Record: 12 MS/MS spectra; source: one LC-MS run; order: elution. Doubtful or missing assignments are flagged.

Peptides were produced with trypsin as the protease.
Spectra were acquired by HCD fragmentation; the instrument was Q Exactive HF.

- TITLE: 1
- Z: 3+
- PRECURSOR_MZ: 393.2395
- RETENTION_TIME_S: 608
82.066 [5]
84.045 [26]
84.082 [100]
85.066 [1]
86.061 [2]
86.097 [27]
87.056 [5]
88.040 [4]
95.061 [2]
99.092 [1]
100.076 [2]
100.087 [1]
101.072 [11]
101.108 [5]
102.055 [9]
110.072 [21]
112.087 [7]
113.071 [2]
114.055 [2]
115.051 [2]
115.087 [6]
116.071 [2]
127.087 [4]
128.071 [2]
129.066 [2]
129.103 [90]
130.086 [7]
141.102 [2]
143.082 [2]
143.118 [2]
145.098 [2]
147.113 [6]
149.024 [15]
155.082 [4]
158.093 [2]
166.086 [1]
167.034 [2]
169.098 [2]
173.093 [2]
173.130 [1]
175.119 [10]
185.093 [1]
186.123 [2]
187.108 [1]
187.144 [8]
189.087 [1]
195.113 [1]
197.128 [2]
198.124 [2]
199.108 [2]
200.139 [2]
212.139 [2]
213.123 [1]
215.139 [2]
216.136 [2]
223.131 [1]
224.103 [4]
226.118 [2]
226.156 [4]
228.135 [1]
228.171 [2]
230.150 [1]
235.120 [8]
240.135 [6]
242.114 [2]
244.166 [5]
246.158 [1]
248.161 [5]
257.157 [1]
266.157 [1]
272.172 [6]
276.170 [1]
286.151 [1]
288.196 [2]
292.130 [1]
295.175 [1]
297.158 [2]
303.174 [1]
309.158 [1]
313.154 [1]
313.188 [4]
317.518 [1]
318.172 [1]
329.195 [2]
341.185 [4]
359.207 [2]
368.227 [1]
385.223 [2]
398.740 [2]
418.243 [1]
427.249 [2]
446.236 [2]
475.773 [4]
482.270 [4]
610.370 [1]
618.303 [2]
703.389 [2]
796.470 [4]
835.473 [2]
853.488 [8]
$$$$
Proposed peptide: VKPGSVKPHTK [very likely]
Molecular formula: C53H92N16O14
Matched peaks:
mz,ion
84.082,Imm-K-NH3
129.103,y(1)-H2O+
110.072,Imm-H
853.488,y(8)+
130.086,y(1)-NH3+
147.113,y(1)+
101.108,Imm-K
248.161,y(2)+
482.270,y(4)+
475.773,y(9)++
796.470,y(7)+
116.071,y(2)-NH3++
228.171,b(2)+
427.249,y(8)++
385.223,y(3)+
835.473,y(8)-H2O+
398.740,y(7)++
418.243,y(8)-H2O++
610.370,y(5)+
317.518,y(9)+++
230.150,y(2)-H2O+

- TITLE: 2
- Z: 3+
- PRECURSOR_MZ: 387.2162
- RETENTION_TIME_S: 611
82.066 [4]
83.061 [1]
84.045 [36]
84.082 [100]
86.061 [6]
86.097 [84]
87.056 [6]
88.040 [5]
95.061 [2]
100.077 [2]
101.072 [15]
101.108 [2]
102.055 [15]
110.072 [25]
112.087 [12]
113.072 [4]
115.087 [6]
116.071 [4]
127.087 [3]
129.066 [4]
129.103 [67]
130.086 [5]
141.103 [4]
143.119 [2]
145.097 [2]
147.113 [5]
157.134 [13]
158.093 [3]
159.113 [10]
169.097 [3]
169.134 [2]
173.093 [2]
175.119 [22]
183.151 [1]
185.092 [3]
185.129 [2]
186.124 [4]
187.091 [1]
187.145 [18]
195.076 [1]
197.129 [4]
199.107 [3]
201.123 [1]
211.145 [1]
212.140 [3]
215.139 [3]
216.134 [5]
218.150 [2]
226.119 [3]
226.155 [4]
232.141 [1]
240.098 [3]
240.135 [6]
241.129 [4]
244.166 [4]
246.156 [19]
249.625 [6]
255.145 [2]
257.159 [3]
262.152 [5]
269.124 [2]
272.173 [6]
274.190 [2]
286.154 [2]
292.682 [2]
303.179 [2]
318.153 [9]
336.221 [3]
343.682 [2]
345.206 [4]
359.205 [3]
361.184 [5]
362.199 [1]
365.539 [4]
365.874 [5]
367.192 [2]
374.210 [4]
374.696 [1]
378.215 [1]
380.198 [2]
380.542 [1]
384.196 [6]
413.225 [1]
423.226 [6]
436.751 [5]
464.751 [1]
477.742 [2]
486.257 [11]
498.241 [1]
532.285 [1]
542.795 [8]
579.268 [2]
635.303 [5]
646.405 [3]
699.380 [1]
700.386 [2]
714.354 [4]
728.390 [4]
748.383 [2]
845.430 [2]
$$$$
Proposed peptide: SVKPLHHDAR [very likely]
Molecular formula: C50H82N18O14
Matched peaks:
mz,ion
84.082,Imm-K-NH3
86.097,Imm-L/I
110.072,Imm-H
175.119,y(1)+
246.156,y(2)+
112.087,Imm-R-NH3
159.113,a(2)+
318.153,y(5)++
249.625,y(4)++
423.226,y(7)++
635.303,y(5)+
361.184,y(3)+
88.040,Imm-D
158.093,y(1)-NH3+
169.097,b(2)-H2O+
101.108,Imm-K
748.383,y(6)+
845.430,y(7)+
374.696,y(6)++
498.241,y(4)+

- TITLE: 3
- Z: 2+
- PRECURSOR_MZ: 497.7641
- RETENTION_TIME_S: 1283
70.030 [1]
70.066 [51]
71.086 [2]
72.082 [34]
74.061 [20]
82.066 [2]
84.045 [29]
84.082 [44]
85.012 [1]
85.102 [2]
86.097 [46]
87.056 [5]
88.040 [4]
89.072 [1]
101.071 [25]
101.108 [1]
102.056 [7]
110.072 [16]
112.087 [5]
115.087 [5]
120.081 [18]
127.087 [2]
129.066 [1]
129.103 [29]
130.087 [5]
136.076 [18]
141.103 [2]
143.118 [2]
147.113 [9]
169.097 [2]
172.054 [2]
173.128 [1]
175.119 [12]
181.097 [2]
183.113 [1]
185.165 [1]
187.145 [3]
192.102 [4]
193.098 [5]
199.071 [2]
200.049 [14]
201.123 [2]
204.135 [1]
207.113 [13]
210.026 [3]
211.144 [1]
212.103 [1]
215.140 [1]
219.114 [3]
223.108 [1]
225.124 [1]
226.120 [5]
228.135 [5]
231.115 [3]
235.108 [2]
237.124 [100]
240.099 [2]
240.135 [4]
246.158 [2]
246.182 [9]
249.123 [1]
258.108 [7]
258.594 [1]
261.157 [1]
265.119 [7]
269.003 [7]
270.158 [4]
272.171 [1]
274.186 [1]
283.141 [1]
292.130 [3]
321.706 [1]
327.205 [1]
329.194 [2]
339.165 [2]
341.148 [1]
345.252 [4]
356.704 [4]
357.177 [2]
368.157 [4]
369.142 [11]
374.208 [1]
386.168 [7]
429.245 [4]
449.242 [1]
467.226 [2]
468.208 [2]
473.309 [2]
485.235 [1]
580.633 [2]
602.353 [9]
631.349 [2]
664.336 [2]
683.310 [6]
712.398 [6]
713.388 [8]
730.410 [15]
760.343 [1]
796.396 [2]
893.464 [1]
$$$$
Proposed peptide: TYQQ(+0.98)QVVK [very likely]
Molecular formula: C44H71N11O15
Matched peaks:
mz,ion
237.124,a(2)+
84.082,Imm-K-NH3
72.082,Imm-V
129.103,y(1)-H2O+
84.045,Imm-Q-NH3
101.071,Imm-Q
74.061,a(1)+
136.076,Imm-Y
730.410,y(6)+
246.182,y(2)+
147.113,y(1)+
602.353,y(5)+
713.388,y(6)-NH3+
265.119,b(2)+
386.168,internal QQ(+0.98)Q
130.087,y(1)-NH3+
345.252,y(3)+
357.177,internal Q(+0.98)QV
473.309,y(4)+
485.235,internal QQ(+0.98)QV
327.205,internal QVV
101.108,Imm-K

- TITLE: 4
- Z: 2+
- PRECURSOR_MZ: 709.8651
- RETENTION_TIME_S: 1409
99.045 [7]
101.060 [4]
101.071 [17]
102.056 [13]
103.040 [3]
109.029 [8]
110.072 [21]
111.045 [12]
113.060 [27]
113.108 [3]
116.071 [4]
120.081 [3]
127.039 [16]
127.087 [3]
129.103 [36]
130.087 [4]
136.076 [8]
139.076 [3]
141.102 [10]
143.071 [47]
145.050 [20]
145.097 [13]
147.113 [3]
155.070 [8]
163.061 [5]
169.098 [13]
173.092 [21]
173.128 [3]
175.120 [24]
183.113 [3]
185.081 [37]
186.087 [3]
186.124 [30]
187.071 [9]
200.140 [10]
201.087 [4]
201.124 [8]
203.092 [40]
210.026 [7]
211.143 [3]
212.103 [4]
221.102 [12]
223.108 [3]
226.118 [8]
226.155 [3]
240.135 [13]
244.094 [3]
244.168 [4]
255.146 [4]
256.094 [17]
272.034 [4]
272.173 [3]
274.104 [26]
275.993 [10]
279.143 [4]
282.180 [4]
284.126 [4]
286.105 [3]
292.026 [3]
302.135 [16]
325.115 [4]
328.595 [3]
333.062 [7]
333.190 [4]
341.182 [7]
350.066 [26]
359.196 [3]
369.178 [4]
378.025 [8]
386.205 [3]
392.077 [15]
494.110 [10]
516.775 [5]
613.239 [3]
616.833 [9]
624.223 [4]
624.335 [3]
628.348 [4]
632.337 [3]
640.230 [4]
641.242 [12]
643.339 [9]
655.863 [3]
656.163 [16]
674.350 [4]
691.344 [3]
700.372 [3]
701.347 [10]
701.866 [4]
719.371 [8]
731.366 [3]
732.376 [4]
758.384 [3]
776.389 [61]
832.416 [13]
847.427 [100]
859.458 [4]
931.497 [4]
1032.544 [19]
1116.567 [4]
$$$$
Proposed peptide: ADSLK(+57.02)AGSEGLSAR [very likely]
Molecular formula: C57H99N19O23
Matched peaks:
mz,ion
847.427,y(9)+
776.389,y(8)+
274.104,b(3)+
175.120,y(1)+
1032.544,y(10)+
256.094,b(3)-H2O+
102.056,Imm-E
701.347,precursor-NH3++
616.833,y(12)++
187.071,b(2)+
643.339,b(6)+
719.371,y(7)+
516.775,y(10)++
333.190,y(3)+
674.350,y(13)++
369.178,b(4)-H2O+
632.337,y(6)+
758.384,y(8)-H2O+
700.372,b(7)+

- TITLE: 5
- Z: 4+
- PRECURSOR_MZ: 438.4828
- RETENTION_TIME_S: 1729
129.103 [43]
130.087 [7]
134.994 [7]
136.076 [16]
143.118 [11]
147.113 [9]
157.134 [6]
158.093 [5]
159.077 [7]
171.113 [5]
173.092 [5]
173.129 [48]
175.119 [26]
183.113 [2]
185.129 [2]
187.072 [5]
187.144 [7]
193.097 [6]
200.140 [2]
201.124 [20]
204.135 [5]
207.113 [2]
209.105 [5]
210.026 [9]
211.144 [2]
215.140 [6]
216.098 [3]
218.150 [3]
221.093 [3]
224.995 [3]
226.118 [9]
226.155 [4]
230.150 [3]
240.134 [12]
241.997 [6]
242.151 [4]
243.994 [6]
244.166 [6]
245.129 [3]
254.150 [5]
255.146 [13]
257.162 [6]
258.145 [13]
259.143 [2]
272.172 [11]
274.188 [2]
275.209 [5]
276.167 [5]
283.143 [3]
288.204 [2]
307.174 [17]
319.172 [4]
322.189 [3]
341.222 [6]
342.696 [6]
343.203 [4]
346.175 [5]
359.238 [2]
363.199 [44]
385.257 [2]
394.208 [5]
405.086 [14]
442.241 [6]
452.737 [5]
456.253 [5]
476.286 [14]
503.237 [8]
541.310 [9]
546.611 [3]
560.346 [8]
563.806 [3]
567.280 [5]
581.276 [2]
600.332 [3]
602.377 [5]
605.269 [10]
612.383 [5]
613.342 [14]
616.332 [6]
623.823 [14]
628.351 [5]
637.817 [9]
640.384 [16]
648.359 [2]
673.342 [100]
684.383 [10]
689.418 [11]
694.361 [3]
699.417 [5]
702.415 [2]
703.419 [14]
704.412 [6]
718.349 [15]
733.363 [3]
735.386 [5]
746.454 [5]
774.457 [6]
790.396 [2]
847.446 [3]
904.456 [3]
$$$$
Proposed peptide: IARDFDKGYAHISTR via the M+1 peak [near certain]
Molecular formula: C77H120N24O23
Matched peaks:
mz,ion
363.199,y(3)+
175.119,y(1)+
307.174,y(5)++
136.076,Imm-Y
718.349,b(6)+
613.342,y(5)+
476.286,y(4)+
684.383,y(6)+
637.817,b(11)++
342.696,y(6)++
157.134,a(2)+
346.175,y(3)-NH3+
452.737,y(8)++
158.093,y(1)-NH3+
276.167,y(2)+
456.253,b(4)+
904.456,y(8)+
322.189,internal AHI
694.361,b(12)++
847.446,y(7)+
259.143,y(2)-NH3+
185.129,b(2)+

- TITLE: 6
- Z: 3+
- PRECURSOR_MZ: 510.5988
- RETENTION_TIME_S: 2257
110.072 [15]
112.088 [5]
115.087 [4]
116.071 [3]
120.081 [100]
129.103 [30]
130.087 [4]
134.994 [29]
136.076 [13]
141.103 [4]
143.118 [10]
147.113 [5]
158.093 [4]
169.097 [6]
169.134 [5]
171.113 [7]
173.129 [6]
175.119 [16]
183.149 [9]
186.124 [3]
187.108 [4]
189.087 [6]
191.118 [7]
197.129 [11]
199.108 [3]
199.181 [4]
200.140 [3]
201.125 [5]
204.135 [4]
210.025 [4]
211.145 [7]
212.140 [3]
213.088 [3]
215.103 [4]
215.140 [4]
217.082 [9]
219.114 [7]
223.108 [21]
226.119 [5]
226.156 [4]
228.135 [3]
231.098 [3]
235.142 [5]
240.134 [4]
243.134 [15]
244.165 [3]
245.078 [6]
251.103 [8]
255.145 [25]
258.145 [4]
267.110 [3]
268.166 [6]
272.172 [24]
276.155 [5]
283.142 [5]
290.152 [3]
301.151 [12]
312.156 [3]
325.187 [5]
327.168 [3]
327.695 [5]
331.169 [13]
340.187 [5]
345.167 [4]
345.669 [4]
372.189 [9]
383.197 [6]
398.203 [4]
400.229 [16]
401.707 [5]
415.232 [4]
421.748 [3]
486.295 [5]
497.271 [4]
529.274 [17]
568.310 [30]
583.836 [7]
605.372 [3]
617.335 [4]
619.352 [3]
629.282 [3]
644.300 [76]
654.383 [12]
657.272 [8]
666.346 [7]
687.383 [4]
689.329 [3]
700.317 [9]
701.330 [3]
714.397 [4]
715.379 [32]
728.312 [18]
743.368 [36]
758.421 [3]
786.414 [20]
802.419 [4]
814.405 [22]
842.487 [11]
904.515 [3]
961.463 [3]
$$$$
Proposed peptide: KGDPVAFAVDEQPR via the M+1 peak [near certain]
Molecular formula: C67H105N19O22
Matched peaks:
mz,ion
120.081,Imm-F
644.300,y(5)+
743.368,y(6)+
715.379,b(7)+
568.310,b(6)+
255.145,y(2)-NH3+
272.172,y(2)+
814.405,y(7)+
786.414,b(8)+
529.274,y(4)+
175.119,y(1)+
400.229,y(3)+
301.151,b(3)+
197.129,internal PV
143.118,internal VA-CO
372.189,y(6)++
217.082,internal DE-CO
219.114,internal AF
191.118,internal AF-CO
171.113,internal VA
245.078,internal DE
169.097,b(2)-NH3+
268.166,internal PVA
226.119,internal QP
112.088,Imm-R-NH3
283.142,b(3)-H2O+
169.134,internal PV-CO
240.134,b(5)-H2O++
398.203,b(4)+
687.383,a(7)+
215.103,internal VD
158.093,y(1)-NH3+
187.108,internal VD-CO
415.232,internal PVAF
497.271,b(5)+
186.124,b(2)+
758.421,a(8)+
312.156,internal DPV
213.088,internal DP
290.152,internal AFA

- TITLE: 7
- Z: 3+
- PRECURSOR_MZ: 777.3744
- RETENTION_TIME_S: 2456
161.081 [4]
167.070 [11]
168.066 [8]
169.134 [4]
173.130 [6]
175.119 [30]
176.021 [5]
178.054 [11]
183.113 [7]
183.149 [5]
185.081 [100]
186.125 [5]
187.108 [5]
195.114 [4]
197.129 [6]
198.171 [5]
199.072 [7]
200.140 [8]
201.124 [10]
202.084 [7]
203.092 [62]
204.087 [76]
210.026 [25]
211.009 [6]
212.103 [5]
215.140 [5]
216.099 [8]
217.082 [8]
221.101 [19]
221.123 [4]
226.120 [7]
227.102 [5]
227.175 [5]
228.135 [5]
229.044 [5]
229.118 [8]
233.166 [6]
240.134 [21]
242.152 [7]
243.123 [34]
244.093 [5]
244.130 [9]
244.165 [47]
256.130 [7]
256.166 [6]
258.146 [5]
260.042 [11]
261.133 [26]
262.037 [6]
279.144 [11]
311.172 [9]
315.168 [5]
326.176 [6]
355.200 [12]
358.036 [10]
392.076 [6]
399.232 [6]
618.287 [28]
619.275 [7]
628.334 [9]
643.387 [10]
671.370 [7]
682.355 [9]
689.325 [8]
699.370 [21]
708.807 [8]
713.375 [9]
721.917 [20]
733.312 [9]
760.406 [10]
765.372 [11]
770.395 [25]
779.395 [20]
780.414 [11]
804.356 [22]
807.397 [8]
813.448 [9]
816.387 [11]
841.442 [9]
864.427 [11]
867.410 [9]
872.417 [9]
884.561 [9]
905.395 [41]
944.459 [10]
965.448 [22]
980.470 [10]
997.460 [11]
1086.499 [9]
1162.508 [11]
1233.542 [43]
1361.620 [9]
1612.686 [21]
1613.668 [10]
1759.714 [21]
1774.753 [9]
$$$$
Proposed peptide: KADEALAAAQKAQQ(+0.98)TADEANER [toss-up]; else KADEALAAAQKAQ(+0.98)QTADEANER [toss-up]
The doubt is over which residue is modified.
Matched peaks (top candidate):
mz,ion
1233.542,y(11)+
905.395,y(8)+
175.119,y(1)+
618.287,y(5)+
770.395,b(8)+
804.356,y(7)+
699.370,b(7)+
1162.508,y(10)+
816.387,y(15)++
733.312,y(6)+
628.334,b(6)+
841.442,b(9)+
713.375,b(14)++
813.448,a(9)+
1361.620,y(12)+
200.140,b(2)+
671.370,a(7)+
183.113,b(2)-NH3+
256.166,internal ALA
315.168,b(3)+

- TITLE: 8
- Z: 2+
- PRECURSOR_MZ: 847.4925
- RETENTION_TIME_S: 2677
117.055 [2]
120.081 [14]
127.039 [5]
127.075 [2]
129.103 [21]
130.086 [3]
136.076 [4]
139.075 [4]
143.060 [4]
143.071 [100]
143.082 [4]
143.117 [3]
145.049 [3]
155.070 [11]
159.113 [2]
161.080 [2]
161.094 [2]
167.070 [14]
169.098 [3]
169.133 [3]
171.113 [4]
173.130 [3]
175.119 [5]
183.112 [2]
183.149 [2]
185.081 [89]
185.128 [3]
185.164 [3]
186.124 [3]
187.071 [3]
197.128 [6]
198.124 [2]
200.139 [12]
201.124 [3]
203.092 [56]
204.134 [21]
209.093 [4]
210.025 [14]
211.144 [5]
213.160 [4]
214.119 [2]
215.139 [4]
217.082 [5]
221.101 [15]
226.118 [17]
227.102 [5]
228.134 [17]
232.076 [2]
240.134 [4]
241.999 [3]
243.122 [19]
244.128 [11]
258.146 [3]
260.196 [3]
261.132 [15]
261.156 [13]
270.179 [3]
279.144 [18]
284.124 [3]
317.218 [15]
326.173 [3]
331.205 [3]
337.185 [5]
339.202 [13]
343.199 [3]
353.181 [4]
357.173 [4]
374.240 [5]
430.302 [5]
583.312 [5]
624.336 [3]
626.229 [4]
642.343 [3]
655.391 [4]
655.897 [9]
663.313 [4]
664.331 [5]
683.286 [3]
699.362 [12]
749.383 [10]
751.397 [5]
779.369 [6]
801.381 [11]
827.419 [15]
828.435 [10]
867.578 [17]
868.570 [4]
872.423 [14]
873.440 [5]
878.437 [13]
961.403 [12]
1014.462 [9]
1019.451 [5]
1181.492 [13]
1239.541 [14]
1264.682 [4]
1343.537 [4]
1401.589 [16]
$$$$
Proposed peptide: AVVDK(+57.02)EQPQLVILGK [long shot]; else AVVDKE(+57.02)QPQLVILGK [long shot]
The doubt is over which residue is modified.
Matched peaks (top candidate):
mz,ion
129.103,y(1)-H2O+
204.134,y(2)+
867.578,y(8)+
317.218,y(3)+
827.419,b(7)+
699.362,b(6)+
430.302,y(4)+
583.312,b(10)++
1264.682,b(11)+
171.113,b(2)+
655.391,y(11)++
186.124,y(2)-H2O+
624.336,b(11)-NH3++
130.086,y(1)-NH3+
270.179,b(3)+
143.117,a(2)+

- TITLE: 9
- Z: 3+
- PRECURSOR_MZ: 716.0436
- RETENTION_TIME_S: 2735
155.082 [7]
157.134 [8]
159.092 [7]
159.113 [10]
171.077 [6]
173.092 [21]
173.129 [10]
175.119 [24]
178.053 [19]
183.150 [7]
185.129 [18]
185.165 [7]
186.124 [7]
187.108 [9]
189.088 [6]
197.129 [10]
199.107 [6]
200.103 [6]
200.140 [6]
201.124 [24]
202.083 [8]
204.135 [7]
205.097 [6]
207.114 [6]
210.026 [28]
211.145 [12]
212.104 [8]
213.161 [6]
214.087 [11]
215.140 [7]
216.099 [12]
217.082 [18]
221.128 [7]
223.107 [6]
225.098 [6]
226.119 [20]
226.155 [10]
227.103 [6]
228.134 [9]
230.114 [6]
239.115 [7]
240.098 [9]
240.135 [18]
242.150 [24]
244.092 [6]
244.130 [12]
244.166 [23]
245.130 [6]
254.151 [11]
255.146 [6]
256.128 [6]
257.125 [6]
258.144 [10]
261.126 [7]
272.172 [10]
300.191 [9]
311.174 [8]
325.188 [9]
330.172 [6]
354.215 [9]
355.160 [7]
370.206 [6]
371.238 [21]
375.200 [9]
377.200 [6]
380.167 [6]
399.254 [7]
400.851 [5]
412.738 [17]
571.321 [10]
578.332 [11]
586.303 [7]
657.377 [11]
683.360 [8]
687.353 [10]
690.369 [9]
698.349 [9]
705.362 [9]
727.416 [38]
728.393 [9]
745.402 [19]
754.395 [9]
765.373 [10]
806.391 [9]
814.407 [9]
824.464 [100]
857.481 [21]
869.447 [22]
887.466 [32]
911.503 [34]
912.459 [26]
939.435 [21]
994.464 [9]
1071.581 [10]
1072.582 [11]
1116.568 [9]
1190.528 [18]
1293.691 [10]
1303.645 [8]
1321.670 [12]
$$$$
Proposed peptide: ATATARDLSLAYSPGVAEPVR via the M+1 peak [near certain]
Molecular formula: C93H153N27O31
Matched peaks:
mz,ion
824.464,y(8)+
727.416,y(7)+
911.503,y(9)+
887.466,b(9)+
175.119,y(1)+
869.447,b(9)-H2O+
371.238,y(3)+
173.092,b(2)+
226.119,b(3)-H2O+
412.738,y(8)++
1321.670,b(13)+
244.130,b(3)+
1072.582,b(11)+ M+1
254.151,internal PGV
1293.691,a(13)+
1071.581,b(11)+
571.321,y(5)+
687.353,b(7)+
354.215,y(3)-NH3+
228.134,internal GVA
325.188,internal PGVA
1303.645,b(13)-H2O+
155.082,b(2)-H2O+
186.124,y(3)++

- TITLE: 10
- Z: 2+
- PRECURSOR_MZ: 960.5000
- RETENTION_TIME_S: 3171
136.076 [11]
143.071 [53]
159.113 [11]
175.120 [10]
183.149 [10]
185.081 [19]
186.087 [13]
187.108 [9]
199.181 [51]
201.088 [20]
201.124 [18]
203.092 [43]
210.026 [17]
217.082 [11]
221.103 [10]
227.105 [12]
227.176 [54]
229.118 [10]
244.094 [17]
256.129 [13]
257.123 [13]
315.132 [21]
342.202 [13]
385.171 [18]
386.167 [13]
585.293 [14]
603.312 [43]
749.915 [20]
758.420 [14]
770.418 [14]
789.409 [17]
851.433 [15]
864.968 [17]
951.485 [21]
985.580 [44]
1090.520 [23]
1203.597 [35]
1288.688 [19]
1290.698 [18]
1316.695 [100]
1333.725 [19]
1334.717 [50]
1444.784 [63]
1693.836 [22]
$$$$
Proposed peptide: LLDQDAYDRLIKANAEA via the M+1 peak [near certain]
Molecular formula: C83H135N23O29
Matched peaks:
mz,ion
1316.695,b(11)+
1444.784,b(12)+
227.176,b(2)+
199.181,a(2)+
1334.717,y(12)+
985.580,y(9)+
603.312,y(6)+
1203.597,b(10)+
1090.520,b(9)+
951.485,precursor-NH3++
315.132,internal QDA
201.088,y(2)-H2O+
1288.688,a(11)+
201.124,internal LD-CO
244.094,internal DQ
789.409,y(14)++
758.420,b(13)++
585.293,b(5)+
186.087,internal AN
386.167,y(4)-H2O+
342.202,b(3)+
136.076,Imm-Y
229.118,internal LD

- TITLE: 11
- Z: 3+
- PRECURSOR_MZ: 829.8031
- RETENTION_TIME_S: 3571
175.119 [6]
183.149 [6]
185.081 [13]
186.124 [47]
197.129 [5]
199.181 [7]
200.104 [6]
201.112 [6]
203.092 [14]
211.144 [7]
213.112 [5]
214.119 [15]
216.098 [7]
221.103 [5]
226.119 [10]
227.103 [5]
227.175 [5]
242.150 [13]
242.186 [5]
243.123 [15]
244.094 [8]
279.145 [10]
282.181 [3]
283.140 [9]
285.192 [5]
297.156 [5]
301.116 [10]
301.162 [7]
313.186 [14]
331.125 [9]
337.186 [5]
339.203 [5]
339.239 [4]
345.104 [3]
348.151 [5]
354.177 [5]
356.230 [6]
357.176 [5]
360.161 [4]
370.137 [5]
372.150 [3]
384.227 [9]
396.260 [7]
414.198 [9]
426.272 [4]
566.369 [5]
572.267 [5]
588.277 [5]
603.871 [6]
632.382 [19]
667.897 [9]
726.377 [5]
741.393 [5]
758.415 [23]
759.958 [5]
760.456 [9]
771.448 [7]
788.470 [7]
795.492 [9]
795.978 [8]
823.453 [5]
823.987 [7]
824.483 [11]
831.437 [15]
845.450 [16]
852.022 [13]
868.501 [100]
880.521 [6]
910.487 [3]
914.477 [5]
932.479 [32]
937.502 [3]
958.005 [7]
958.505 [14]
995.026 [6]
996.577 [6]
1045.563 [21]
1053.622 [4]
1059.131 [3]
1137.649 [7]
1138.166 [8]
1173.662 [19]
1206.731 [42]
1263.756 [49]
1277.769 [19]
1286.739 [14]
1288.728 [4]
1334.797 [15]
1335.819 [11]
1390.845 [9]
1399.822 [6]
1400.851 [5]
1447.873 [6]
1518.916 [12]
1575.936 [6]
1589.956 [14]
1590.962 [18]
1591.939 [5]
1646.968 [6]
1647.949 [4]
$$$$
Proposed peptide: GVSAGDQLIAGALAPIK(+57.02)PGNALQLR [toss-up]
Matched peaks:
mz,ion
868.501,y(8)+
1263.756,y(11)+
632.382,y(11)++
1334.797,y(12)+
313.186,internal ALQ
242.150,internal IAG
1518.916,y(14)+
824.483,y(16)++ M+1
226.119,b(3)-H2O+
301.116,internal GDQ
331.125,internal SAGD
414.198,internal GDQL
667.897,y(12)++
760.456,y(14)++ M+1
244.094,internal AGD
771.448,y(7)+
216.098,internal SAG
823.987,y(16)++
788.470,y(15)++
396.260,internal PIK(+57.02)
1575.936,y(15)+
880.521,y(17)++
175.119,y(1)+
200.104,internal AGA
1447.873,y(13)+
1646.968,y(16)+
297.156,b(4)-H2O+
759.958,y(14)++
357.176,internal DQL
354.177,b(5)-H2O+
1053.622,y(9)+
426.272,internal QLIA
282.181,internal LAP
372.150,internal AGDQ

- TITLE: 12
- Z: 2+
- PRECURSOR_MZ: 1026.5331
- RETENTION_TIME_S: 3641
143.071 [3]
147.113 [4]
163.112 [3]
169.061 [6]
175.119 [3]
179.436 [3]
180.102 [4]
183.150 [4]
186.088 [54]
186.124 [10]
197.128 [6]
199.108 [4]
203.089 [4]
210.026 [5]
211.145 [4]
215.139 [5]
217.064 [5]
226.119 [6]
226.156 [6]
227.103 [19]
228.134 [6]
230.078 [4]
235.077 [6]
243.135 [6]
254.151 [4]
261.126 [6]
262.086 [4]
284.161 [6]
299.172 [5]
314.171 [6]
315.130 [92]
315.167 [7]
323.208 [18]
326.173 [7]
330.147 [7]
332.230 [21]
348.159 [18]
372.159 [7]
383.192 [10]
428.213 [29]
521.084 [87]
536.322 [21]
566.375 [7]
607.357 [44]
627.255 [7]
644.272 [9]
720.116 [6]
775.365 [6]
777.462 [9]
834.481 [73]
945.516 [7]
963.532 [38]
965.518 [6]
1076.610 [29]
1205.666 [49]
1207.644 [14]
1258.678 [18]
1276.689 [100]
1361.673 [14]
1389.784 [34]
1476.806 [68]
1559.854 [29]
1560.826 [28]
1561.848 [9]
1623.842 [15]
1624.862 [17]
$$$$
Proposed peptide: NAELM(+15.99)SLAEIEGGIAGFGKK via the M+1 peak [near certain]
Molecular formula: C89H147N23O30S
Matched peaks:
mz,ion
1276.689,y(13)+
315.130,b(3)+
834.481,y(9)+
1476.806,y(15)+
186.088,b(2)+
1205.666,y(12)+
607.357,y(6)+
963.532,y(10)+
1389.784,y(14)+
428.213,b(4)+
1076.610,y(11)+
1559.854,y(16)-CH4SO+
332.230,y(3)+
536.322,y(5)+
348.159,internal LM(+15.99)S
1258.678,y(13)-H2O+
1623.842,y(16)+
186.124,internal GK
777.462,y(8)+
644.272,b(6)-H2O+
330.147,internal LM(+15.99)S-H2O
945.516,y(10)-H2O+
775.365,b(7)+
235.077,internal M(+15.99)S
314.171,internal AEL
261.126,internal LM(+15.99)
228.134,internal GGI
243.135,internal EL
169.061,b(2)-NH3+
215.139,internal EL-CO
299.172,internal GGIA
217.064,internal M(+15.99)S-H2O
147.113,y(1)+